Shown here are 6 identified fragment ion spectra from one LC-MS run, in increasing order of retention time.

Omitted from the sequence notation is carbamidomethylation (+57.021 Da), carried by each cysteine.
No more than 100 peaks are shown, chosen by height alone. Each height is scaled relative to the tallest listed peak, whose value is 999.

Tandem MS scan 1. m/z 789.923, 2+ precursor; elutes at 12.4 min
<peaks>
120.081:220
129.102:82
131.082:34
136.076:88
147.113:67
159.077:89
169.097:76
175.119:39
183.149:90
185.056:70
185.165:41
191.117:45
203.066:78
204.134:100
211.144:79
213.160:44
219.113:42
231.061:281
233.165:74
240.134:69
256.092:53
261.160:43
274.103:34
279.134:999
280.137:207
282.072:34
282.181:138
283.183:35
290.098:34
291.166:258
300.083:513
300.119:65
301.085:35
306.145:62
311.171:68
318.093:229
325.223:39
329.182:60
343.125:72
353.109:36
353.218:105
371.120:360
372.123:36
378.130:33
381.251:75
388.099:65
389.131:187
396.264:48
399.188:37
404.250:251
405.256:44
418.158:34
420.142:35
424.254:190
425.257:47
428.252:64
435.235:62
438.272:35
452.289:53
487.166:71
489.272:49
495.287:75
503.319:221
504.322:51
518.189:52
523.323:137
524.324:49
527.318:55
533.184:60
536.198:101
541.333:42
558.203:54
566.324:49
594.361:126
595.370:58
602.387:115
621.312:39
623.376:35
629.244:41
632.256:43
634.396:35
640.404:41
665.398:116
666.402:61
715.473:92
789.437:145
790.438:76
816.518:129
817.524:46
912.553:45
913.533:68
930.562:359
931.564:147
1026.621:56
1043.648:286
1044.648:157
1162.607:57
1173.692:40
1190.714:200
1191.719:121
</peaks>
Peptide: DDSAFLNTLVVLSGK
Certainty: confident
Elemental formula: C70H115N17O24
Theoretical neutral mass: 1577.8301 Da
Fragment ions:
120.081: immonium F
129.102: y1-H2O
131.082: internal SA-CO
147.113: y1
159.077: internal SA
185.165: internal LV-CO
191.117: internal AF-CO
203.066: a2
204.134: y2
213.160: internal LV
219.113: internal AF
231.061: b2
233.165: internal FL-CO
256.092: internal DSA-H2O
261.160: internal FL
274.103: internal DSA
290.098: a3
291.166: y3
300.083: b3-H2O
301.085: b3-H2O 13C
306.145: internal SAF
311.171: internal LNT-H2O
318.093: b3
329.182: internal LNT
371.120: b4-H2O
372.123: b4-H2O 13C
389.131: b4
404.250: y4
405.256: y4 13C
428.252: internal NTLV
503.319: y5
504.322: y5 13C
518.189: b5-H2O
536.198: b5
602.387: y6
715.473: y7
816.518: y8
817.524: y8 13C
912.553: y9-H2O
913.533: y9-NH3
930.562: y9
931.564: y9 13C
1026.621: y10-NH3
1043.648: y10
1044.648: y10 13C
1173.692: y11-NH3
1190.714: y11
1191.719: y11 13C

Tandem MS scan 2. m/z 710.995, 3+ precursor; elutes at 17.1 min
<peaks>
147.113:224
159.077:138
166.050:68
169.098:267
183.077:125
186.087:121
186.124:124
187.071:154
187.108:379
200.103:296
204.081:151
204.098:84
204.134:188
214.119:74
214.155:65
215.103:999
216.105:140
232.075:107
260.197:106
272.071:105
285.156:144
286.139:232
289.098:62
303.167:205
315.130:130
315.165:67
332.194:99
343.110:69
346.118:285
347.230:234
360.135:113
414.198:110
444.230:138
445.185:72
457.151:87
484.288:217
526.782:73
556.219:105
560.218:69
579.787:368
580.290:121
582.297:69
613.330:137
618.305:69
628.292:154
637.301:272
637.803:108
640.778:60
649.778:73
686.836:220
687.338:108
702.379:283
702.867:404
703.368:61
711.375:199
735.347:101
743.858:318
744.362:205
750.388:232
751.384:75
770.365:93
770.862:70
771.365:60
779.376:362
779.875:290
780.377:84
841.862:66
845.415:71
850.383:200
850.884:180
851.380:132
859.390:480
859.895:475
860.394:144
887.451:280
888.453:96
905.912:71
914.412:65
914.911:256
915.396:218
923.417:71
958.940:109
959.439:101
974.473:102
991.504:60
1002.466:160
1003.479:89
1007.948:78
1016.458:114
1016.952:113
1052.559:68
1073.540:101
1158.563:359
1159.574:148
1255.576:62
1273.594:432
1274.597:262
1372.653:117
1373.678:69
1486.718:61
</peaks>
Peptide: VDAQCANVDGVDHHEHSIK
Certainty: confident
Elemental formula: C87H135N29O32S
Theoretical neutral mass: 2129.9549 Da
Fragment ions:
147.113: y1
159.077: internal DA-CO
186.087: internal AN
186.124: internal NV-CO
187.071: internal DA
187.108: a2
200.103: internal AQ
204.081: internal CA-CO
214.119: internal NV
215.103: b2
216.105: b2 13C
232.075: internal CA
260.197: y2
285.156: internal ANV
286.139: b3
289.098: internal QC
315.130: internal DAQ
346.118: internal CAN
347.230: y3
360.135: internal AQC
414.198: b4
444.230: y7++
445.185: internal CANV
484.288: y4
556.219: b5-H2O
579.787: y10++
580.290: y10++ 13C
613.330: y5
628.292: y11-H2O++
637.301: y11++
637.803: y11++ 13C
686.836: y12++
687.338: y12++ 13C
735.347: y13-NH3++
743.858: y13++
744.362: y13++ 13C
750.388: y6
770.365: y14-H2O++
770.862: y14-H2O++ 13C
771.365: y14-H2O++ 13C2
779.376: y14++
779.875: y14++ 13C
780.377: y14++ 13C2
850.383: y15-H2O++
850.884: y15-H2O++ 13C
851.380: y15-H2O++ 13C2
859.390: y15++
859.895: y15++ 13C
860.394: y15++ 13C2
887.451: y7
888.453: y7 13C
914.412: y16-H2O++
914.911: y16-NH3++
923.417: y16++
958.940: y17++
959.439: y17++ 13C
1002.466: y8
1007.948: y18-NH3++
1016.458: y18++
1016.952: y18++ 13C
1158.563: y10
1159.574: y10 13C
1255.576: y11-H2O
1273.594: y11
1274.597: y11 13C
1372.653: y12
1486.718: y13

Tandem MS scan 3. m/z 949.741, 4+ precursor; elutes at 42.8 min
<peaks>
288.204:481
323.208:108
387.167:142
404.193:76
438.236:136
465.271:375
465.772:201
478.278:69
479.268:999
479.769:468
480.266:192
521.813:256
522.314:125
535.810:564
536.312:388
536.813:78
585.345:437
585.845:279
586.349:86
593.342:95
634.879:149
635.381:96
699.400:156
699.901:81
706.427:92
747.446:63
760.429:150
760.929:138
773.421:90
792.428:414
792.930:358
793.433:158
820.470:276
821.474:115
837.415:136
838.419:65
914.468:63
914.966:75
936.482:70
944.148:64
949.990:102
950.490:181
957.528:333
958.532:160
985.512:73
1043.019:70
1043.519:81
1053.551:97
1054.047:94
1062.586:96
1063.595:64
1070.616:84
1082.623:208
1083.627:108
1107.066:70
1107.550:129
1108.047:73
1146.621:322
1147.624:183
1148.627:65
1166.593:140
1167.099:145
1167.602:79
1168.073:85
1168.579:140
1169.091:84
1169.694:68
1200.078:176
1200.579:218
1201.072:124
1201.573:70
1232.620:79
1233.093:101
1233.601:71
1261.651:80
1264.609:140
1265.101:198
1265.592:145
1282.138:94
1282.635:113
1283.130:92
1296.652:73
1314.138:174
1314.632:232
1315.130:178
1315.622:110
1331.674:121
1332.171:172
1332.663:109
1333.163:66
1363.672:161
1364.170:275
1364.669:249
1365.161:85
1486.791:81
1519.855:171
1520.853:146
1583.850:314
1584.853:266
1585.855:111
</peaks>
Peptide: TLQHLINHIVVEGEEDEQQPPKDPLVSM[+15.9949]VTDLR
Certainty: confident
Elemental formula: C164H267N45O56S
Theoretical neutral mass: 3794.9149 Da
Fragment ions:
288.204: y2
323.208: internal PPK
438.236: internal PPKD
478.278: internal HLIN
479.268: b8++
479.769: b8++ 13C
480.266: b8++ 13C2
535.810: b9++
536.312: b9++ 13C
536.813: b9++ 13C2
585.345: b10++
585.845: b10++ 13C
586.349: b10++ 13C2
593.342: b5
634.879: b11++
635.381: b11++ 13C
699.400: b12++
699.901: b12++ 13C
706.427: b6
773.421: y7-CH4SO
792.428: b14++
792.930: b14++ 13C
793.433: b14++ 13C2
820.470: b7
821.474: b7 13C
837.415: y7
838.419: y7 13C
914.468: b16++
914.966: b16++ 13C
936.482: y8
957.528: b8
958.532: b8 13C
1043.019: b18++
1043.519: b18++ 13C
1070.616: b9
1082.623: y10-CH4SO
1083.627: y10-CH4SO 13C
1146.621: y10
1147.624: y10 13C
1148.627: y10 13C2
1168.073: y21-CH4SO++
1168.579: y21-CH4SO++ 13C
1169.091: y21-CH4SO++ 13C2
1169.694: b10
1200.078: y21++
1200.579: y21++ 13C
1201.072: y21++ 13C2
1201.573: y21++ 13C3
1261.651: y11
1264.609: y22++
1265.101: y22++ 13C
1265.592: y22++ 13C2
1282.138: y23-CH4SO++
1282.635: y23-CH4SO++ 13C
1283.130: y23-CH4SO++ 13C2
1314.138: y23++
1314.632: y23++ 13C
1315.130: y23++ 13C2
1315.622: y23++ 13C3
1331.674: y24-CH4SO++
1332.171: y24-CH4SO++ 13C
1332.663: y24-CH4SO++ 13C2
1333.163: y24-CH4SO++ 13C3
1363.672: y24++
1364.170: y24++ 13C
1364.669: y24++ 13C2
1365.161: y24++ 13C3
1486.791: y13
1519.855: y14-CH4SO
1520.853: y14-CH4SO 13C
1583.850: b14
1584.853: b14 13C
1585.855: b14 13C2

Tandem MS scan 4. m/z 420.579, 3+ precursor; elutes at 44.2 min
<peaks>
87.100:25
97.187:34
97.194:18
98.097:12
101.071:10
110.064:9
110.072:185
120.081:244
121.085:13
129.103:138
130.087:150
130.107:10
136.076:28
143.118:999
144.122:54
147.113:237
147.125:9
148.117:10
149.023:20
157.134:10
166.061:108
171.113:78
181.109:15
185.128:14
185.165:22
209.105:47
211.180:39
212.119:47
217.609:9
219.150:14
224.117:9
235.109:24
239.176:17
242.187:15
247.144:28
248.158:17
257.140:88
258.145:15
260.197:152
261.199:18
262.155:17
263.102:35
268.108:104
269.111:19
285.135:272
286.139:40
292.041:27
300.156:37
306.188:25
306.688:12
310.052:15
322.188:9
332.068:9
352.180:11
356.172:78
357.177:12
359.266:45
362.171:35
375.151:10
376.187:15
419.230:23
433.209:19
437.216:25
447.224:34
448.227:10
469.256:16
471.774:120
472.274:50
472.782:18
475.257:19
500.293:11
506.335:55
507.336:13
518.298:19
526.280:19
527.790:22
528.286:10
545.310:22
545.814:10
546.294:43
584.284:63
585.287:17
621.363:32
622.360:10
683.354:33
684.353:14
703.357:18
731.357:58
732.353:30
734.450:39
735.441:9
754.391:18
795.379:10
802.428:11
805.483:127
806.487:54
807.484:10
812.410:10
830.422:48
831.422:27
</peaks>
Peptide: GIFHALDFVIK
Certainty: confident
Elemental formula: C62H94N14O14
Theoretical neutral mass: 1258.7074 Da
Fragment ions:
110.072: immonium H
120.081: immonium F
121.085: immonium F 13C
129.103: y1-H2O
130.087: y1-NH3
130.107: y1-H2O 13C
143.118: a2
144.122: a2 13C
147.113: y1
148.117: y1 13C
157.134: internal AL-CO
171.113: b2
181.109: internal HA-CO
185.128: internal AL
209.105: internal HA
219.150: internal FV-CO
235.109: internal DF-CO
242.187: y2-H2O
247.144: internal FV
257.140: internal FH-CO
258.145: internal FH-CO 13C
260.197: y2
261.199: y2 13C
263.102: internal DF
285.135: internal FH
286.139: internal FH 13C
300.156: internal ALD
322.188: internal HAL
356.172: internal FHA
357.177: internal FHA 13C
359.266: y3
362.171: internal DFV
376.187: internal LDF
437.216: internal HALD
447.224: internal ALDF
448.227: internal ALDF 13C
469.256: internal IFHA
471.774: y8++
472.274: y8++ 13C
475.257: internal LDFV
506.335: y4
507.336: y4 13C
526.280: b5
545.310: y9++
545.814: y9++ 13C
621.363: y5
622.360: y5 13C
734.450: y6
754.391: b7
805.483: y7
806.487: y7 13C
807.484: y7 13C2

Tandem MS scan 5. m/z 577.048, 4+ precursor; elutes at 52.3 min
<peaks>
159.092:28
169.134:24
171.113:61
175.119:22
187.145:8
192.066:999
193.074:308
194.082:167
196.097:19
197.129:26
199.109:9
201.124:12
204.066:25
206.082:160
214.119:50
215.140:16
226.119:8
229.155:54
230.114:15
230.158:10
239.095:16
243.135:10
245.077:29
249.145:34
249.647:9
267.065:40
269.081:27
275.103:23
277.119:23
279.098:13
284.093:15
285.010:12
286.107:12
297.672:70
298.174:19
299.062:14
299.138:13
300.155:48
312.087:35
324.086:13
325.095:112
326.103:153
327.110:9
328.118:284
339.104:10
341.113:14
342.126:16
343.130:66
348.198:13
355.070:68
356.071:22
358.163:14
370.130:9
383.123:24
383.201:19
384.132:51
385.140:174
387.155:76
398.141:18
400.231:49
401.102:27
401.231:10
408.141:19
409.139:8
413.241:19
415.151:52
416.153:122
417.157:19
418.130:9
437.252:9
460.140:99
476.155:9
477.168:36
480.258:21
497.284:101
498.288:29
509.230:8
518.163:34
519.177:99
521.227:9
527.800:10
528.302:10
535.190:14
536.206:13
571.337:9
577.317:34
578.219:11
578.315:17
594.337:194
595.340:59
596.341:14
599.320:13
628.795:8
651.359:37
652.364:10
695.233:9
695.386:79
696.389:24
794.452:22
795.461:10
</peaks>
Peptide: AVELWTQYYDELVTPPPQR
Certainty: confident
Elemental formula: C107H157N25O32
Theoretical neutral mass: 2304.1426 Da
Fragment ions:
159.092: immonium W
171.113: b2
175.119: y1
249.145: y4++
249.647: y4++ 13C
297.672: y5++
298.174: y5++ 13C
300.155: b3
348.198: y6++
383.201: y3-NH3
400.231: y3
401.231: y3 13C
413.241: b4
480.258: y4-NH3
497.284: y4
498.288: y4 13C
594.337: y5
595.340: y5 13C
596.341: y5 13C2
599.320: b5
695.386: y6
696.389: y6 13C
794.452: y7
795.461: y7 13C

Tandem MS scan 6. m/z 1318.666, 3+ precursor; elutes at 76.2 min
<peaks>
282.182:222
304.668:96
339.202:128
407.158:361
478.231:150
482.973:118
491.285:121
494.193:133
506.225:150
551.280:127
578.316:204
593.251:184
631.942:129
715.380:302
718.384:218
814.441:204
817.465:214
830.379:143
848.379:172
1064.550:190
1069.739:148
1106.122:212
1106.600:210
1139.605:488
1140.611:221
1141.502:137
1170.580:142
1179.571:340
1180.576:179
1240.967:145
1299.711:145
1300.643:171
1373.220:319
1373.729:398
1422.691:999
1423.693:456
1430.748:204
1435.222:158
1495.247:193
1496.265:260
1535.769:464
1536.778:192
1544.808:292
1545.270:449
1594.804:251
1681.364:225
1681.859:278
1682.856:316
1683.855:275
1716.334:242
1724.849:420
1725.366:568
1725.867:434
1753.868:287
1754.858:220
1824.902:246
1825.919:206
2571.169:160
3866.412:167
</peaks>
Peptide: SFGDVSSSVVEDFGLAYKQLAAFIGSVDSYVHSSASVK
Certainty: probable
Elemental formula: C178H269N43O59
Theoretical neutral mass: 3952.9371 Da
Fragment ions:
407.158: b4
478.231: a5
491.285: y5
506.225: b5
578.316: y6
593.251: b6
715.380: y7
814.441: y8
848.379: b9-H2O
1064.550: y10
1170.580: y22-NH3++
1179.571: y11
1180.576: y11 13C
1299.711: y25++
1373.220: y26++
1373.729: y26++ 13C
1422.691: y14
1423.693: y14 13C
1430.748: y27++
1495.247: y28++
1535.769: y15
1536.778: y15 13C
1544.808: y29++
1681.364: y32++
1681.859: y32++ 13C
1682.856: y16
1683.855: y16 13C
1716.334: y33-NH3++
1724.849: y33++
1753.868: y17
1754.858: y17 13C
1824.902: y18
1825.919: y18 13C

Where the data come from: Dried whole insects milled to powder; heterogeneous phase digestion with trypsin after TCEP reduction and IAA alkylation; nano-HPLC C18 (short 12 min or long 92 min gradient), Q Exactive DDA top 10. Recorded for this sample: material: dried whole insect powder. The digesting enzyme was trypsin. Spectra from Q Exactive HF.